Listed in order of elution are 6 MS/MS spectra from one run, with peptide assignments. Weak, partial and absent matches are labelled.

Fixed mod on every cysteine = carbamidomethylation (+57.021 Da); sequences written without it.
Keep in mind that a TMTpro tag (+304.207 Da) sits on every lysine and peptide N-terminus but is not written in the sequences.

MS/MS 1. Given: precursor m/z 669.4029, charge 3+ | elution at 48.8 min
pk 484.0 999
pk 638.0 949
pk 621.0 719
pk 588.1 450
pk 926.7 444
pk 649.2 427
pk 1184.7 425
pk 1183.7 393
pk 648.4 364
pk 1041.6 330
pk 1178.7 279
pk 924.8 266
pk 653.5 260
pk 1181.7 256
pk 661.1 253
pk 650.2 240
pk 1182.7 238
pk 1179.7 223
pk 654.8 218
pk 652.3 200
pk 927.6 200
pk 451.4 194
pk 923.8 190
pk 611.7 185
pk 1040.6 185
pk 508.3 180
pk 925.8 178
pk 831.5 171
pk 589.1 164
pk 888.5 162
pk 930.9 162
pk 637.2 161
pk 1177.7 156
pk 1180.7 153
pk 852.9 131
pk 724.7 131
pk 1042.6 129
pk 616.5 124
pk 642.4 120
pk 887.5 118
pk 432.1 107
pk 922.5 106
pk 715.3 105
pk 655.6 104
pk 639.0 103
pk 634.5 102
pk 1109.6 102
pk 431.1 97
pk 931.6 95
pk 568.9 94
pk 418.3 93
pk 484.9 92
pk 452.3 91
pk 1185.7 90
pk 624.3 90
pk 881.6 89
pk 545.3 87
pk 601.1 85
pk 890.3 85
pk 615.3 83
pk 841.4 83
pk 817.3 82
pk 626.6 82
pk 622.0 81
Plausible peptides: unassigned

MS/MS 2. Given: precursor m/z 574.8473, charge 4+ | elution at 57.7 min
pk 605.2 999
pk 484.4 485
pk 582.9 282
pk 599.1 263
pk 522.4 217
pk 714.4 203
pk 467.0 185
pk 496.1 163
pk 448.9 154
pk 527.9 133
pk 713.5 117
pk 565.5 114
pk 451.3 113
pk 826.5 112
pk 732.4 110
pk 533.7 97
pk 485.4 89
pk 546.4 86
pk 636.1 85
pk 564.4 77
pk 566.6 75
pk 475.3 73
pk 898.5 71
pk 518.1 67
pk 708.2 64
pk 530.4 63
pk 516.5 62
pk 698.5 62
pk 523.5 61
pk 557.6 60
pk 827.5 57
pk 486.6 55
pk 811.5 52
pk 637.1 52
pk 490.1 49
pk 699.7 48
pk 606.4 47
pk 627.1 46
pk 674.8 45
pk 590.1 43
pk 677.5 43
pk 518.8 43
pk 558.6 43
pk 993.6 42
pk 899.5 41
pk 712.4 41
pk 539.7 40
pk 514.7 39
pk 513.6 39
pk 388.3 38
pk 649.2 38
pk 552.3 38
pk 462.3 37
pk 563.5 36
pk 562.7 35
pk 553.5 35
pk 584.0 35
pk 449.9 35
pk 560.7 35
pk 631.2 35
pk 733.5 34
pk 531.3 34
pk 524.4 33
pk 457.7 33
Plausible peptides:
1) LNAEKPHSIVDPLVR: firm
Modified residues: only the fixed ones
Mass error: +1.8 ppm
Explained intensity: 53%
Cleavages seen: 7 of 14
Assigned peaks:
pk 605.2 999 "b11+++"
pk 484.4 485 "y4"
pk 582.9 282 "b5++"
pk 599.1 263 "y5 or b11-H2O+++"
pk 522.4 217 "y11+++"
pk 714.4 203 "b4-H2O"
pk 467.0 185 "n/a"
pk 496.1 163 "b8+++"
pk 448.9 154 "n/a"
pk 527.9 133 "n/a"
pk 713.5 117 "n/a"
pk 565.5 114 "y12+++"
pk 451.3 113 "n/a"
pk 826.5 112 "n/a"
pk 732.4 110 "b4"
pk 533.7 97 "b9+++"
pk 485.4 89 "y4 isotope"
pk 546.4 86 "n/a"
pk 636.1 85 "n/a"
pk 564.4 77 "n/a"
pk 566.6 75 "n/a"
pk 475.3 73 "n/a"
pk 898.5 71 "y8"
pk 518.1 67 "n/a"
pk 708.2 64 "n/a"
pk 530.4 63 "n/a"
pk 516.5 62 "n/a"
pk 698.5 62 "y6"
pk 523.5 61 "n/a"
pk 557.6 60 "n/a"
pk 827.5 57 "n/a"
pk 486.6 55 "n/a"
pk 811.5 52 "y7"
pk 637.1 52 "n/a"
pk 490.1 49 "n/a"
pk 699.7 48 "n/a"
pk 606.4 47 "n/a"
pk 627.1 46 "n/a"
pk 674.8 45 "n/a"
pk 590.1 43 "n/a"
pk 677.5 43 "n/a"
pk 518.8 43 "n/a"
pk 558.6 43 "n/a"
pk 993.6 42 "n/a"
pk 899.5 41 "y8 isotope"
pk 712.4 41 "n/a"
pk 539.7 40 "n/a"
pk 514.7 39 "n/a"
pk 513.6 39 "n/a"
pk 388.3 38 "n/a"
pk 649.2 38 "n/a"
pk 552.3 38 "n/a"
pk 462.3 37 "n/a"
pk 563.5 36 "n/a"
pk 562.7 35 "n/a"
pk 553.5 35 "n/a"
pk 584.0 35 "n/a"
pk 449.9 35 "n/a"
pk 560.7 35 "n/a"
pk 631.2 35 "n/a"
pk 733.5 34 "b4 isotope"
pk 531.3 34 "n/a"
pk 524.4 33 "n/a"
pk 457.7 33 "n/a"

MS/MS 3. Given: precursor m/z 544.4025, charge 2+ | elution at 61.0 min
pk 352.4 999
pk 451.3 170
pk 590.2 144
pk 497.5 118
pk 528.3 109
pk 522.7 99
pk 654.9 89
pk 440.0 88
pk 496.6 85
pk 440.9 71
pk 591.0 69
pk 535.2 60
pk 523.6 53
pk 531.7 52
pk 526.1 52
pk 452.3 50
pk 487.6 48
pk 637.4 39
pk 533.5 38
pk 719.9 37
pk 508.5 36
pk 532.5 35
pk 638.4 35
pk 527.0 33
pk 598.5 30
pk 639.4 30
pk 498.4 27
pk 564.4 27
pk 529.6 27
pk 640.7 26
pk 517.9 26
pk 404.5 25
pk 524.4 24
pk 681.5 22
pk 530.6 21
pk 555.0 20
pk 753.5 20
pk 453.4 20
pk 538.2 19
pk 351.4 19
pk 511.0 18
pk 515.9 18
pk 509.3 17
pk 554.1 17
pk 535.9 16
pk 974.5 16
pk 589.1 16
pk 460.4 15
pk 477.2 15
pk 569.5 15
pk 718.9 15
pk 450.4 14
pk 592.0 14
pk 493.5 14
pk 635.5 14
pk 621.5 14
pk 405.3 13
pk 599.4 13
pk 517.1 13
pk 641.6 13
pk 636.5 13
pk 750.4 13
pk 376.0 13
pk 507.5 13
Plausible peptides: no reliable match

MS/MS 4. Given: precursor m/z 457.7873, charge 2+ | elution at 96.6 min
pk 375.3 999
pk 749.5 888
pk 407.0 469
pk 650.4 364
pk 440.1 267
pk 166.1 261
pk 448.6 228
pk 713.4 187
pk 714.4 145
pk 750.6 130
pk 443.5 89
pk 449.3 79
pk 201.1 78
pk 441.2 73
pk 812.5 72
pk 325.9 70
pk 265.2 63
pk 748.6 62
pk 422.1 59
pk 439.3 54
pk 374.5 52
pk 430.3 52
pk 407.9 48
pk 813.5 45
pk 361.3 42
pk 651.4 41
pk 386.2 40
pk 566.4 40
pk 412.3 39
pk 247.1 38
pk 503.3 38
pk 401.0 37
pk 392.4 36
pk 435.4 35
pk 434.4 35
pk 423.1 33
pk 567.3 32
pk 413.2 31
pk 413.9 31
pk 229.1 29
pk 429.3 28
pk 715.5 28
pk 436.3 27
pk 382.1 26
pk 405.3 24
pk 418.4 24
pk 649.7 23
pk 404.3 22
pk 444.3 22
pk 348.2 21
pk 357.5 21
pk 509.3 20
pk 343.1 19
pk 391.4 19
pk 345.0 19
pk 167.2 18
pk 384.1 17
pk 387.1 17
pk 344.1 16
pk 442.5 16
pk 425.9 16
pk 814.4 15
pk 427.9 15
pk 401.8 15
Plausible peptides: none found

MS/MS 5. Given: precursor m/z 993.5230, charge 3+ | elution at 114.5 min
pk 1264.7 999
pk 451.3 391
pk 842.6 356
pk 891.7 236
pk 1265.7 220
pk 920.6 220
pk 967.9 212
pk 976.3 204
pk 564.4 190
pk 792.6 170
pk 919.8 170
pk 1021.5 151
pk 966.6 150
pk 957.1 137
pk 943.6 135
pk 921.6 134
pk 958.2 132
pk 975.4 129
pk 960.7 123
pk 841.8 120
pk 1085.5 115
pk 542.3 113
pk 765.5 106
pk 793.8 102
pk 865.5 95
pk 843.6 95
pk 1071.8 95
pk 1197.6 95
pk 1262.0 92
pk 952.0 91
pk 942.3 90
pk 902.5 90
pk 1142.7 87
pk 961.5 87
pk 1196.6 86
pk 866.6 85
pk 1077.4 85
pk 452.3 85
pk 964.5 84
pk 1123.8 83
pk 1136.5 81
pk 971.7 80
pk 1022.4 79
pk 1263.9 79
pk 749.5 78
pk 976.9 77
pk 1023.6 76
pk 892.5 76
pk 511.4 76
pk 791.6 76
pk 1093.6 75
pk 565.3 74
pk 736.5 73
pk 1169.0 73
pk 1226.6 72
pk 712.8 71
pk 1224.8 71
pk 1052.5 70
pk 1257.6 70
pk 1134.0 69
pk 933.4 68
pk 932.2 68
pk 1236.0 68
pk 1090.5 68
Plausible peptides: no confident match

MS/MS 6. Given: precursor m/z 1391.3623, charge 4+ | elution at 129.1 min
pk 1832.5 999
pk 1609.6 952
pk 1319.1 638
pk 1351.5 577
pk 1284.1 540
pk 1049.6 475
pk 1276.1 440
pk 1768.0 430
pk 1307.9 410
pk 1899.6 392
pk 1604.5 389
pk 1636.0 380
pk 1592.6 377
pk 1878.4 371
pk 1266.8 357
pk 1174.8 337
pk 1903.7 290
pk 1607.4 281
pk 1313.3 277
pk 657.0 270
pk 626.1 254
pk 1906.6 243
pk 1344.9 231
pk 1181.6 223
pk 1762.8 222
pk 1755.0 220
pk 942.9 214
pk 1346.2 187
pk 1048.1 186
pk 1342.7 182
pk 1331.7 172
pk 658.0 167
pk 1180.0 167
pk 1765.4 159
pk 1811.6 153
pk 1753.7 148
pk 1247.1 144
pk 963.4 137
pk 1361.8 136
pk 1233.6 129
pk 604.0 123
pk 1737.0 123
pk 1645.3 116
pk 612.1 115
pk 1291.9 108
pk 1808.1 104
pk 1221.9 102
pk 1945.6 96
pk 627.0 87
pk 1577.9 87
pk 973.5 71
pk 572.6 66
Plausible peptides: no peptide assigned

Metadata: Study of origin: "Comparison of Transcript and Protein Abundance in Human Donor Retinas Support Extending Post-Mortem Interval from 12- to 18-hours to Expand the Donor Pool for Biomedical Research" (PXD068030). The sample under study is from Homo sapiens. Enzymatic digestion was performed using trypsin. MS2 spectra: CID, acquired on Orbitrap Eclipse. Low-resolution MS/MS; allow 0.5 m/z on fragment masses.